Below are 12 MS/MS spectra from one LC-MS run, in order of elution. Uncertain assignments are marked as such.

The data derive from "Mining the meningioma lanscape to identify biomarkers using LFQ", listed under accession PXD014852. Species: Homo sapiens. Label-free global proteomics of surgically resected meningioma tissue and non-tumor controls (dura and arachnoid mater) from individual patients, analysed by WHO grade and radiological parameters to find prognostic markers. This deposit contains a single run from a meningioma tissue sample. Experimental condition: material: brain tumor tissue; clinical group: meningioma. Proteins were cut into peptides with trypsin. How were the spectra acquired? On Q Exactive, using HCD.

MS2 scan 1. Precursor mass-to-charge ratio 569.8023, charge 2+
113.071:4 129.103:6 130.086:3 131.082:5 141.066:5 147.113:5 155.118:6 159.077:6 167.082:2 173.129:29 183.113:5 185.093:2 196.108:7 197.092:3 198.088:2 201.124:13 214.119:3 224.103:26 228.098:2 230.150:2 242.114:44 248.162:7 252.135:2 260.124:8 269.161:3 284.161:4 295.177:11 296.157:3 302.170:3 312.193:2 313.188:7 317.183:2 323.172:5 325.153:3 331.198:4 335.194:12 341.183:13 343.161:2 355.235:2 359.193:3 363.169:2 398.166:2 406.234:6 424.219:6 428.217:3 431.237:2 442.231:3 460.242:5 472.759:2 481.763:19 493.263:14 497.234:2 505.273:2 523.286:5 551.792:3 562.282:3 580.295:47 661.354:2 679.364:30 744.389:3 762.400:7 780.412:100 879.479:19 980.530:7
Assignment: SATVTTVSSGTK
How sure: 65%
Alternatives: STAVTTVSSGTK (confidence 5%)
Interpreted peaks for the first candidate: y1-H2O at 129.10 | y1-NH3 at 130.09 | a2 at 131.08 | b2-H2O at 141.07 | y1 at 147.11 | b2 at 159.08 | int. TV-CO at 173.13 | int. TV-H2O at 183.11 | int. TV at 201.12 | y2-H2O at 230.15 | b3-H2O at 242.11 | y2 at 248.16 | b3 at 260.12 | int. TVT-H2O at 284.16 | int. TVT at 302.17 | a4 at 331.20 | b4-H2O at 341.18 | b4 at 359.19 | y9-H2O(2+) at 431.24 | b5-H2O at 442.23 | b5 at 460.24 | y10-H2O(2+) at 481.76 | y7-H2O at 661.35 | y7 at 679.36 | y8-H2O at 762.40 | y8 at 780.41 | y9 at 879.48 | y10 at 980.53

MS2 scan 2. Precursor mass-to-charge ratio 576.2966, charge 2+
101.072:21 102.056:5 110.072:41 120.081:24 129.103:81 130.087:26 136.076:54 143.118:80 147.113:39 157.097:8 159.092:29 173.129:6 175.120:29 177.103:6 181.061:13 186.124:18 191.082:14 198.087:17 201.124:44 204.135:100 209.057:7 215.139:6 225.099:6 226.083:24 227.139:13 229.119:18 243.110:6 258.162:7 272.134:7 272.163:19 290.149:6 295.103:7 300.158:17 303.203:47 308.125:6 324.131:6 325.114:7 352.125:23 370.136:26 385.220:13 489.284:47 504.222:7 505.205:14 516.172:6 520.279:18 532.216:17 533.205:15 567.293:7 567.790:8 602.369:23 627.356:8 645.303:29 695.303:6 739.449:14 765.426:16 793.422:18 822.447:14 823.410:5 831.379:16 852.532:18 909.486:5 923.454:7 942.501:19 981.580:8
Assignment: QNSGYIWVGK
How sure: 99%
Interpreted peaks: a1 at 101.07 | y1-H2O at 129.10 | y1-NH3 at 130.09 | imm Y at 136.08 | y1 at 147.11 | int. VG at 157.10 | imm W at 159.09 | y2-H2O at 186.12 | y2 at 204.14 | b2-H2O at 225.10 | b2-NH3 at 226.08 | b2 at 243.11 | y3 at 303.20 | int. SGY at 308.13 | b4-NH3 at 370.14 | y4 at 489.28 | b5-H2O at 532.22 | b5-NH3 at 533.21 | precursor-H2O(2+) at 567.29 | precursor-NH3(2+) at 567.79 | y5 at 602.37 | b6-H2O at 645.30 | y6 at 765.43 | y7 at 822.45 | b7-H2O at 831.38 | y8 at 909.49

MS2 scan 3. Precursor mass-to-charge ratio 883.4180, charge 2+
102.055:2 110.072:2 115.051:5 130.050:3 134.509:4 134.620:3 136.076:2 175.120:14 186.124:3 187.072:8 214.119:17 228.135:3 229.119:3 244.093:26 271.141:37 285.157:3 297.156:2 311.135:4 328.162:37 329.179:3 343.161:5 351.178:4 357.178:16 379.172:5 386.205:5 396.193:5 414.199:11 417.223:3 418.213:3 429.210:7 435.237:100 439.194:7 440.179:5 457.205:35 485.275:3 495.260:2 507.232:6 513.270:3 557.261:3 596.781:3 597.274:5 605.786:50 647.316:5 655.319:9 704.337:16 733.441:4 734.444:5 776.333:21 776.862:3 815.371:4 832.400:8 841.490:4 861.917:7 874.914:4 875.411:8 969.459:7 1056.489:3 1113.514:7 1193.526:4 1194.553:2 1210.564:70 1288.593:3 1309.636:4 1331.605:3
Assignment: (carb)-GLGGEVPGSHQGPDPYR
How sure: 90%
Interpreted peaks: imm E at 102.06 | imm H at 110.07 | int. GG at 115.05 | imm Y at 136.08 | y1 at 175.12 | a2 at 186.12 | int. GE at 187.07 | b2 at 214.12 | int. LGG at 228.14 | int. EV at 229.12 | int. GGE at 244.09 | b3 at 271.14 | b4 at 328.16 | int. GGEV at 343.16 | int. LGGE at 357.18 | int. PGSH at 379.17 | y3-H2O at 417.22 | y3-NH3 at 418.21 | a5 at 429.21 | y3 at 435.24 | b5-H2O at 439.19 | b5 at 457.21 | int. PGSHQ at 507.23 | y10(2+) at 557.26 | y11-H2O(2+) at 596.78 | y11-NH3(2+) at 597.27 | y11(2+) at 605.79 | y5 at 647.32 | y12(2+) at 655.32 | y6 at 704.34 | y15(2+) at 776.86 | y7-NH3 at 815.37 | y7 at 832.40 | precursor-NH3(2+) at 874.91 | precursor-NH3(2+)+i at 875.41 | y8 at 969.46 | y9 at 1056.49 | y10 at 1113.51 | y11 at 1210.56 | y12 at 1309.64 | b14 at 1331.61

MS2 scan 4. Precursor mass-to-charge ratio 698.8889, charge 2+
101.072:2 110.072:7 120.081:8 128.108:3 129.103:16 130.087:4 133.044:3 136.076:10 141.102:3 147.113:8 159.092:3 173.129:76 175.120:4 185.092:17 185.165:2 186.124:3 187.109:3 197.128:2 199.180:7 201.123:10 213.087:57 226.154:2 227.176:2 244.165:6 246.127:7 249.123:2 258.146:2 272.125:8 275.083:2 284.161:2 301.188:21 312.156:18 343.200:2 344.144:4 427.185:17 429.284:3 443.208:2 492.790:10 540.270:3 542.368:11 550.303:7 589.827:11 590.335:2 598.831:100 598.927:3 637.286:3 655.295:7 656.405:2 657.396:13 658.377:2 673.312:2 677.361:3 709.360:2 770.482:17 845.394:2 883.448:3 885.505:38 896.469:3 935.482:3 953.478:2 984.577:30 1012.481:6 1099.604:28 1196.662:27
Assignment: SIPDVDLDLKGPK
How sure: 50%
Alternatives: SLPDVDLDLKGPK (confidence 50%)
Interpreted peaks for the first candidate: y1-H2O at 129.10 | y1-NH3 at 130.09 | y1 at 147.11 | a2 at 173.13 | int. PD-CO at 185.09 | int. KG at 186.12 | b2 at 201.12 | int. PD at 213.09 | y2-H2O at 226.15 | y2 at 244.17 | y3-NH3 at 284.16 | y3 at 301.19 | int. PDV at 312.16 | int. DLD at 344.14 | int. PDVD at 427.19 | y4 at 429.28 | y9(2+) at 492.79 | int. PDVDL at 540.27 | y5 at 542.37 | y10(2+) at 550.30 | y11-H2O(2+) at 589.83 | y11(2+) at 598.83 | int. PDVDLD at 655.30 | y6 at 657.40 | y7 at 770.48 | y8 at 885.51 | y9 at 984.58 | y10 at 1099.60 | y11 at 1196.66

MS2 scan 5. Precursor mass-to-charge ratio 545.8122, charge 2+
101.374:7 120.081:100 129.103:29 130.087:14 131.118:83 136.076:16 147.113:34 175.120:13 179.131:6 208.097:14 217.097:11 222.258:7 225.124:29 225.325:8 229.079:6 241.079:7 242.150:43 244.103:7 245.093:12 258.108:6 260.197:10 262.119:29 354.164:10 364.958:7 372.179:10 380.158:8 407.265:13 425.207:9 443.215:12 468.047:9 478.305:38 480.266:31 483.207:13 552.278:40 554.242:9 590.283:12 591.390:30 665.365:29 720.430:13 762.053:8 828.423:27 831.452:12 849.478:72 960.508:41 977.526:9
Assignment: LQEEIAFLK
How sure: 99%
Interpreted peaks: imm F at 120.08 | y1-H2O at 129.10 | y1-NH3 at 130.09 | y1 at 147.11 | b2-NH3 at 225.12 | b2 at 242.15 | int. QE at 258.11 | y2 at 260.20 | b3-NH3 at 354.16 | int. EEI at 372.18 | y3 at 407.27 | int. EEIA at 443.22 | y4 at 478.31 | y8-H2O(2+) at 480.27 | b4-NH3 at 483.21 | y5 at 591.39 | y6 at 720.43 | y7-H2O at 831.45 | y7 at 849.48 | y8-NH3 at 960.51 | y8 at 977.53

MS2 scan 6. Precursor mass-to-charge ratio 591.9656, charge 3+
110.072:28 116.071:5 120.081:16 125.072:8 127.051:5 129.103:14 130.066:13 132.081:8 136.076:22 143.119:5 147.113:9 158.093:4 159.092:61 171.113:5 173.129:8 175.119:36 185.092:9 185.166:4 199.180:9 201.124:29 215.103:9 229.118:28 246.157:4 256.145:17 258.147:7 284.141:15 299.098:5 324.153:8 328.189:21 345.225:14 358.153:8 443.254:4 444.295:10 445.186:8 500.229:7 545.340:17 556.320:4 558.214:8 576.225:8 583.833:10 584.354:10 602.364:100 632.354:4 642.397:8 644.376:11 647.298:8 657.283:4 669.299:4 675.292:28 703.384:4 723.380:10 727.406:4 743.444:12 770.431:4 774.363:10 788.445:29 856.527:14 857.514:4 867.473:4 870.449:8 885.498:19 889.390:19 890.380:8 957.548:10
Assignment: YGHSMVVDPWGTVVAR
How sure: 99%
Interpreted peaks: imm H at 110.07 | imm Y at 136.08 | int. VA-CO at 143.12 | y1-NH3 at 158.09 | imm W at 159.09 | int. VA at 171.11 | int. TV-CO at 173.13 | y1 at 175.12 | int. TV at 201.12 | int. VD at 215.10 | y2 at 246.16 | int. PW-CO at 256.15 | int. GTV at 258.15 | int. PW at 284.14 | y3 at 345.23 | b3 at 358.15 | y8(2+) at 443.25 | y4 at 444.30 | b4 at 445.19 | y5 at 545.34 | b5-H2O at 558.21 | b5 at 576.23 | y6-H2O at 584.35 | y6 at 602.36 | a6 at 647.30 | b6-H2O at 657.28 | b6 at 675.29 | y7-H2O at 770.43 | b7 at 774.36 | y7 at 788.45 | y8 at 885.50 | b8 at 889.39

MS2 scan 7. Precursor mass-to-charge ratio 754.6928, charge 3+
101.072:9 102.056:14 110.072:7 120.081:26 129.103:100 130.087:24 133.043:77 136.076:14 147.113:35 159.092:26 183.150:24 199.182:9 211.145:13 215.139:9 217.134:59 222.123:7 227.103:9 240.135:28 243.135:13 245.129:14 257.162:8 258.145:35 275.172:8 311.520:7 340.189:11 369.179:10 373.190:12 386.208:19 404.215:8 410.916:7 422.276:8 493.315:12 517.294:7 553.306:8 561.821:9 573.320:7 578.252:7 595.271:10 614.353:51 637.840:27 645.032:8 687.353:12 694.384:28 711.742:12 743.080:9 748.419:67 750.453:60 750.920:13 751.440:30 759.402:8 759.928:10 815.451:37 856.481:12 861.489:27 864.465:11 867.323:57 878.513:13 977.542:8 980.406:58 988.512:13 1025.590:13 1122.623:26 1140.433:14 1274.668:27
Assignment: (carb)-GWGPHC(cam)EIC(cam)PFQGTVAFKK
How sure: 80%
Interpreted peaks: imm Q at 101.07 | imm E at 102.06 | imm H at 110.07 | imm F at 120.08 | y1-H2O at 129.10 | y1-NH3 at 130.09 | imm C(cam) at 133.04 | y1 at 147.11 | imm W at 159.09 | int. GTV-H2O at 240.14 | int. GTV at 258.15 | int. PFQ at 373.19 | y3 at 422.28 | y4 at 493.32 | y10-NH3(2+) at 553.31 | y10(2+) at 561.82 | b5 at 578.25 | y7 at 750.45 | y8-NH3 at 861.49 | b7 at 867.32 | y8 at 878.51 | b8 at 980.41 | y9 at 1025.59 | b9 at 1140.43

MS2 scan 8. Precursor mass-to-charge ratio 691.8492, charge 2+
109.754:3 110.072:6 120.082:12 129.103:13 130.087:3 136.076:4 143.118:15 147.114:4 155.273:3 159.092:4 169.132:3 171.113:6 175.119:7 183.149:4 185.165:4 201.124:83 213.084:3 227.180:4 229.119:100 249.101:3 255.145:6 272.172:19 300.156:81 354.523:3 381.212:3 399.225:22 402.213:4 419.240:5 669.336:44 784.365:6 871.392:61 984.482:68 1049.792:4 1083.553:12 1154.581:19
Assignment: DIAVISDSYFPR
How sure: 99%
Interpreted peaks: imm F at 120.08 | imm Y at 136.08 | int. AV-CO at 143.12 | int. AV at 171.11 | y1 at 175.12 | a2 at 201.12 | b2 at 229.12 | y2-NH3 at 255.15 | y2 at 272.17 | b3 at 300.16 | b4-H2O at 381.21 | b4 at 399.23 | y3-NH3 at 402.21 | y3 at 419.24 | y5 at 669.34 | y6 at 784.37 | y7 at 871.39 | y8 at 984.48 | y9 at 1083.55 | y10 at 1154.58

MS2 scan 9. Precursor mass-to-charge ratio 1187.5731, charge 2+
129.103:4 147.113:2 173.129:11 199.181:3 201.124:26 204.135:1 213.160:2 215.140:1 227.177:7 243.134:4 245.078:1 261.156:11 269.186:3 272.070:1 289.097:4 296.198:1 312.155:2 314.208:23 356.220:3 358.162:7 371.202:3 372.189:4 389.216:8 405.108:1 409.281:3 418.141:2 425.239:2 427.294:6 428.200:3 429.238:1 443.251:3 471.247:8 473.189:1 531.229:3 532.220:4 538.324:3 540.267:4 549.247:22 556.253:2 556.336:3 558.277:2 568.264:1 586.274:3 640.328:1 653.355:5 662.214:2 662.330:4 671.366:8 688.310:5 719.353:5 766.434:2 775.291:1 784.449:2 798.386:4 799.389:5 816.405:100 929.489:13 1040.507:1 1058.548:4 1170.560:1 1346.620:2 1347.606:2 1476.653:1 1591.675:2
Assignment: TVILEDIDEC(cam)QELPGLC(cam)QGGK
How sure: 99%
Interpreted peaks: y1-H2O at 129.10 | y1 at 147.11 | a2 at 173.13 | int. IL-CO at 199.18 | b2 at 201.12 | y2 at 204.14 | int. VI at 213.16 | int. LE-CO at 215.14 | int. IL at 227.18 | int. LE at 243.13 | int. ED at 245.08 | y3 at 261.16 | int. C(cam)Q at 289.10 | b3-H2O at 296.20 | b3 at 314.21 | int. ILE at 356.22 | int. LED at 358.16 | y4-H2O at 371.20 | y4-NH3 at 372.19 | y4 at 389.22 | int. DEC(cam) at 405.11 | b4-H2O at 409.28 | int. EC(cam)Q at 418.14 | b4 at 427.29 | int. PGLC(cam) at 428.20 | int. ILED at 471.25 | int. EDID at 473.19 | int. C(cam)QEL at 531.23 | y5-NH3 at 532.22 | b5-H2O at 538.32 | y5 at 549.25 | int. PGLC(cam)Q at 556.25 | b5 at 556.34 | b6-H2O at 653.36 | y6 at 662.33 | b6 at 671.37 | y7 at 719.35 | b7-H2O at 766.43 | b7 at 784.45 | y8 at 816.41 | y9 at 929.49 | y12 at 1346.62

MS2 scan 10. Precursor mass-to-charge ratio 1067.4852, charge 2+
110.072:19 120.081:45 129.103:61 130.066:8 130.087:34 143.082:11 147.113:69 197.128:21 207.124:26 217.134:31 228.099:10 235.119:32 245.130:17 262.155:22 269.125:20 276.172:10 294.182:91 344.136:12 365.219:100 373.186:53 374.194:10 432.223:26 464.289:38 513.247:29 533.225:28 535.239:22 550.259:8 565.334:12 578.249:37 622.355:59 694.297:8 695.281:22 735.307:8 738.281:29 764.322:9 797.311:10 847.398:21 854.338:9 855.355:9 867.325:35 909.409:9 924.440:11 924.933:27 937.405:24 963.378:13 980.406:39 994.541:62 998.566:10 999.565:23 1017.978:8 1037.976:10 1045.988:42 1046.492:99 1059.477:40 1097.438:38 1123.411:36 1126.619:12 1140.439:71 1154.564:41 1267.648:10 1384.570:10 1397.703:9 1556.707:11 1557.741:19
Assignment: (carb)-GWGPHC(cam)EIC(cam)PFQGTVAFK
How sure: 85%
Interpreted peaks: imm H at 110.07 | imm F at 120.08 | y1-H2O at 129.10 | y1-NH3 at 130.09 | y1 at 147.11 | int. PH-CO at 207.12 | int. PF-CO at 217.13 | int. PH at 235.12 | int. PF at 245.13 | y2-H2O at 276.17 | y2 at 294.18 | b3 at 344.14 | y3 at 365.22 | int. PFQ at 373.19 | y4 at 464.29 | y5 at 565.33 | b5 at 578.25 | y6 at 622.36 | b6 at 738.28 | int. PHC(cam)EIC(cam) at 797.31 | y14(2+) at 847.40 | b7 at 867.33 | y16(2+) at 924.44 | b8 at 980.41 | y9 at 994.54 | b9 at 1140.44 | y10 at 1154.56 | y11 at 1267.65 | b11 at 1384.57

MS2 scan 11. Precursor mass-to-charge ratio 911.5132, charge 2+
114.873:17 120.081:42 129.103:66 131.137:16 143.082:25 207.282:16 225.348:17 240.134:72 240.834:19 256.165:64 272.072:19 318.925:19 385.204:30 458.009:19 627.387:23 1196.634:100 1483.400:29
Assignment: (carb)-VLEKLPGLVFLYMEK
How sure: 30%
Interpreted peaks: imm F at 120.08 | y1-H2O at 129.10 | b1 at 143.08 | b2 at 256.17 | b3 at 385.20 | int. PGLVFL at 627.39 | y10 at 1196.63

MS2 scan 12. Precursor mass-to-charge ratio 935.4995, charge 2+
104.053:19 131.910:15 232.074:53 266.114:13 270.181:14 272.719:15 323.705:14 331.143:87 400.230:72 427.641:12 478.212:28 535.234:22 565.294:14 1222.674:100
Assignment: (carb)-GMVFGIPDGVLELVPQR
How sure: 40%
Interpreted peaks: imm M at 104.05 | b2 at 232.07 | int. GVL at 270.18 | b3 at 331.14 | y3 at 400.23 | b4 at 478.21 | b5 at 535.23 | y11 at 1222.67